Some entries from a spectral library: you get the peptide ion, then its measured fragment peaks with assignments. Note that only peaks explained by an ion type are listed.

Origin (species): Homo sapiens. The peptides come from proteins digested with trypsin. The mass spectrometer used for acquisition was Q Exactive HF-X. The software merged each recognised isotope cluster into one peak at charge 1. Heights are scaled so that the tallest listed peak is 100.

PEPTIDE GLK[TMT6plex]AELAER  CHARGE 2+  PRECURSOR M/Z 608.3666
102.055 4 imm(E)
112.087 4 imm(R-17)
143.118 4 a2
158.093 6 y1-17
175.120 40 y1
230.171 36 intact tag
287.136 4 y2-17
304.162 2 y2
314.172 2 internal AEL
358.172 4 y3-17
375.199 3 y3
488.284 11 y4
528.372 10 b3
558.346 2 internal K[TMT6plex]AE
599.410 6 b4
688.365 4 y6
700.458 5 a5
728.453 18 b5
813.543 3 a6
841.538 6 b6
912.574 5 b7
1041.610 3 b8
1045.623 5 y7
1215.729 100 p
Estimated confidence: almost certain